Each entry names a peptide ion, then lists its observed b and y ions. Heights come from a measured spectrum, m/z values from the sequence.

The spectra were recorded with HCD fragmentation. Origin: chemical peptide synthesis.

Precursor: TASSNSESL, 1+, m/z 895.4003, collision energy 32
#1 132.102: 120 "y1"
#2 173.092: 1000 "b2"
#3 219.134: 590 "y2"
#4 260.124: 630 "b3"
#5 347.156: 240 "b4"
#6 348.177: 110 "y3"
#7 435.209: 150 "y4"
#8 461.199: 440 "b5"
#9 548.231: 590 "b6"
#10 549.251: 130 "y5"
#11 636.284: 110 "y6"
#12 677.274: 250 "b7"
#13 723.316: 150 "y7"
#14 764.306: 150 "b8"

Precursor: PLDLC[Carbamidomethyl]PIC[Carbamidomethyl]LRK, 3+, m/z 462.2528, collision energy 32
#1 147.113: 20 "y1"
#2 211.144: 120 "b2"
#3 288.668: 50 "y4^2"
#4 303.214: 40 "y2"
#5 326.171: 430 "b3"
#6 345.210: 10 "y5^2"
#7 393.736: 250 "y6^2"
#8 416.298: 120 "y3"
#9 439.255: 220 "b4"
#10 473.752: 220 "y7^2"
#11 530.294: 50 "y8^2"
#12 576.329: 1000 "y4"
#13 587.807: 120 "y9^2"
#14 599.286: 370 "b5"
#15 644.349: 100 "y10^2"
#16 689.413: 220 "y5"
#17 696.339: 30 "b6"
#18 786.465: 980 "y6"
#19 946.496: 140 "y7"
#20 1059.580: 20 "y8"
#21 1174.607: 10 "y9"

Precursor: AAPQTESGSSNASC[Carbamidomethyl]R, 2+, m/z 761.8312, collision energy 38
#1 143.081: 30 "b2"
#2 175.119: 110 "y1"
#3 240.134: 20 "b3"
#4 335.150: 60 "y2"
#5 422.182: 140 "y3"
#6 493.219: 120 "y4"
#7 607.262: 100 "y5"
#8 642.268: 10 "y12^2"
#9 690.794: 140 "y13^2"
#10 694.294: 170 "y6"
#11 781.326: 170 "y7"
#12 838.347: 450 "y8"
#13 925.379: 840 "y9"
#14 1054.422: 450 "y10"
#15 1155.469: 1000 "y11"
#16 1283.528: 130 "y12"
#17 1380.581: 30 "y13"

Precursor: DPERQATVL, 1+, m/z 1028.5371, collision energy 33
#1 498.231: 20 "b4"
#2 687.415: 50 "y6"
#3 816.457: 10 "y7"
#4 897.442: 10 "b8"
#5 913.510: 1000 "y8"

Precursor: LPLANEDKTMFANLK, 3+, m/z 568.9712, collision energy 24
#1 147.113: 53 "y1"
#2 211.144: 237 "b2"
#3 324.228: 53 "b3"
#4 395.265: 26 "b4"
#5 412.720: 53 "y7^2"
#6 445.277: 53 "y4"
#7 476.768: 53 "y8^2"
#8 534.281: 105 "y9^2"
#9 557.284: 53 "b10^2"
#10 592.345: 184 "y5"
#11 638.351: 53 "b6"
#12 655.824: 132 "y11^2"
#13 691.343: 421 "y12^2"
#14 723.386: 158 "y6"
#15 747.885: 922 "y13^2"
#16 753.378: 79 "b7"
#17 796.411: 1000 "y14^2"
#18 824.433: 105 "y7"
#19 881.473: 79 "b8"

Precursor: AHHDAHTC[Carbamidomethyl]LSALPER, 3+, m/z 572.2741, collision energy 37
#1 175.119: 360 "y1"
#2 209.103: 1000 "b2"
#3 335.146: 120 "b6^2"
#4 346.162: 60 "b3"
#5 385.670: 60 "b7^2"
#6 401.214: 350 "y3"
#7 461.189: 200 "b4"
#8 465.685: 80 "b8^2"
#9 514.298: 180 "y4"
#10 522.227: 30 "b9^2"
#11 532.226: 110 "b5"
#12 565.743: 30 "b10^2"
#13 585.336: 250 "y5"
#14 669.285: 70 "b6"
#15 672.367: 710 "y6"
#16 753.860: 190 "y13^2"
#17 785.452: 400 "y7"
#18 945.482: 390 "y8"
#19 1046.530: 370 "y9"
#20 1183.589: 110 "y10"
#21 1254.626: 110 "y11"
#22 1369.653: 30 "y12"

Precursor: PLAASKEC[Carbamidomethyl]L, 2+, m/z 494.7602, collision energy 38
#1 132.102: 70 "y1"
#2 211.144: 1000 "b2"
#3 282.181: 350 "b3"
#4 292.133: 420 "y2"
#5 353.218: 80 "b4"
#6 421.175: 110 "y3"
#7 440.250: 40 "b5"
#8 549.270: 440 "y4"
#9 568.345: 10 "b6"
#10 636.302: 470 "y5"
#11 697.388: 10 "b7"
#12 707.339: 290 "y6"
#13 778.376: 490 "y7"
#14 891.460: 150 "y8"

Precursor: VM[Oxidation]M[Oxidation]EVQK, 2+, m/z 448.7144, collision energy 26
#1 147.113: 410 "y1"
#2 247.111: 250 "b2"
#3 275.171: 160 "y2"
#4 374.240: 100 "y3"
#5 394.146: 110 "b3"
#6 399.180: 700 "y6^2"
#7 503.282: 90 "y4"
#8 523.189: 220 "b4"
#9 622.258: 180 "b5"
#10 650.318: 1000 "y5"
#11 797.353: 690 "y6"

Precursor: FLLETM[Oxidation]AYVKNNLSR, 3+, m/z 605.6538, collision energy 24
#1 261.160: 270 "b2"
#2 374.244: 30 "b3"
#3 603.321: 20 "y5"
#4 606.314: 430 "y10^2"
#5 606.820: 20 "b10^2"
#6 656.838: 150 "y11^2"
#7 721.359: 270 "y12^2"
#8 731.416: 20 "y6"
#9 777.901: 1000 "y13^2"
#10 830.484: 10 "y7"
#11 834.443: 80 "y14^2"

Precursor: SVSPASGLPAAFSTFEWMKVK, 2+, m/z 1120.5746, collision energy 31
#1 187.108: 90 "b2"
#2 274.140: 70 "b3"
#3 374.276: 50 "y3"
#4 442.230: 40 "b5"
#5 586.283: 60 "b7"
#6 691.396: 80 "y5"
#7 699.367: 130 "b8"
#8 771.395: 100 "y13^2"
#9 820.439: 40 "y6"
#10 984.008: 170 "y18^2"
#11 1068.555: 70 "y8"
#12 1155.587: 90 "y9"
#13 1302.655: 130 "y10"
#14 1373.692: 100 "y11"
#15 1444.729: 40 "y12"
#16 1541.782: 1000 "y13"
#17 1711.888: 100 "y15"